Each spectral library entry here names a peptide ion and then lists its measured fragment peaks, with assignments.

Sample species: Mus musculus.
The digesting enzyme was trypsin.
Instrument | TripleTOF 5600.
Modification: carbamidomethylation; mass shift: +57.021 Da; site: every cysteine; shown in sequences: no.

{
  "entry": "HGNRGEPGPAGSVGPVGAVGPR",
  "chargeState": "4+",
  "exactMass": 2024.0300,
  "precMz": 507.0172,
  "peak_list": [[110.070,17,"Imm-H"],[120.080,4],[127.082,6],[129.101,3],[155.081,9,"internal-PG"],[169.133,6],[173.127,4],[175.118,3,"y(1)"],[177.103,5],[195.085,4,"b(2)"],[197.132,4],[215.111,3],[226.114,3],[226.131,4],[228.130,5],[254.151,9,"internal-VGP"],[255.147,12,"y(2)-NH3"],[271.143,4],[272.171,6,"y(2)"],[295.137,8],[297.193,5],[304.129,3],[312.166,20,"y(3)-NH3"],[325.197,6],[326.149,4,"b(6)^2"],[329.190,21,"y(3)"],[375.164,3],[394.207,3],[411.237,4,"y(4)-NH3"],[428.243,4],[428.268,15,"y(4)"],[452.225,4],[465.229,7,"b(4)"],[469.246,4],[489.237,3],[499.297,6,"y(5)"],[514.233,7],[522.257,3,"b(5)"],[536.747,4],[537.267,4],[539.294,5,"y(6)-NH3"],[542.246,3],[545.270,4],[550.270,7],[556.323,100,"y(6)"],[557.301,4],[608.792,5,"b(13)^2"],[609.312,3],[611.301,4],[623.287,5],[623.314,10],[625.324,9],[628.807,5],[634.279,5,"b(6)-NH3"],[637.288,11],[647.321,4],[647.341,6],[651.299,22,"b(6)"],[655.372,10],[655.391,18,"y(7)"],[668.315,4],[678.354,3],[696.367,5],[752.438,24,"y(8)"],[752.457,12],[753.478,5],[777.373,10,"a(8)"],[777.379,4],[787.424,4],[788.362,6],[805.332,4],[805.368,20,"b(8)"],[805.380,17],[805.385,7],[806.360,5],[809.431,7],[809.443,13],[809.451,4,"y(9)"],[809.476,6],[809.501,4],[810.476,9],[851.426,3],[862.407,3],[902.435,10,"b(9)"],[945.470,4,"a(10)"],[945.485,4],[956.464,3],[962.454,5],[973.464,14,"b(10)"],[1002.501,5],[1030.492,13,"b(11)"],[1099.499,27,"b(12)-H2O"],[1099.528,7],[1117.522,38,"b(12)"],[1170.597,4],[1188.602,6],[1198.584,9,"b(13)-H2O"],[1273.604,37,"b(14)"],[1526.756,6,"b(17)"],[1597.788,4,"b(18)"]]
}
Match confidence: 0.99

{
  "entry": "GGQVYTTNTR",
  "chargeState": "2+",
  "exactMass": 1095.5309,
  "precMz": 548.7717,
  "peak_list": [[101.071,17,"Imm-Q"],[110.070,5],[112.087,7,"Imm-R-NH3"],[115.051,9,"b(2)"],[120.081,7],[129.066,7],[129.099,7],[130.093,5],[132.081,5],[136.077,8,"Imm-Y"],[175.115,9],[210.026,22],[215.114,9,"a(3)"],[216.138,5],[226.120,10],[229.118,6],[243.108,44,"b(3)"],[244.162,6],[251.153,5],[262.164,5],[272.171,8],[275.174,9],[276.170,6,"y(2)"],[283.144,6],[297.157,6],[310.114,5],[314.186,10,"a(4)"],[325.188,8],[342.178,24,"b(4)"],[361.153,7],[373.180,10,"y(3)-NH3"],[373.206,6],[373.226,7],[382.177,5],[390.208,9,"y(3)"],[404.222,15],[406.171,5],[412.176,7],[440.187,5],[454.229,5],[455.239,6],[460.222,9],[474.221,5,"y(4)-NH3"],[485.267,5],[491.236,7],[491.266,10,"y(4)"],[492.256,7],[503.286,15],[505.239,15,"b(5)"],[522.235,6],[522.316,7],[531.258,8],[570.254,5],[586.287,5],[588.277,10,"b(6)-H2O"],[592.286,10],[592.308,57,"y(5)"],[614.268,9],[614.325,10],[631.329,5],[631.353,8],[659.296,7],[689.330,5,"b(7)-H2O"],[711.343,5],[712.377,5],[713.312,5],[728.388,56],[728.396,41],[728.423,5],[728.440,5],[729.414,8],[737.350,6,"y(6)-H2O"],[737.378,13],[755.324,10],[755.358,94],[755.377,100,"y(6)"],[756.397,9],[783.413,9],[783.468,7],[787.363,5],[788.345,6],[809.395,7],[812.362,7],[827.352,7],[827.381,8],[845.337,9],[845.361,7],[845.383,21],[854.417,24],[854.447,41,"y(7)"],[855.396,7],[888.412,7],[896.392,5],[898.375,7],[916.390,12],[916.403,13],[964.502,6,"y(8)-H2O"],[1078.533,16],[1096.555,83],[1485.707,9]]
}
Match confidence: 0.99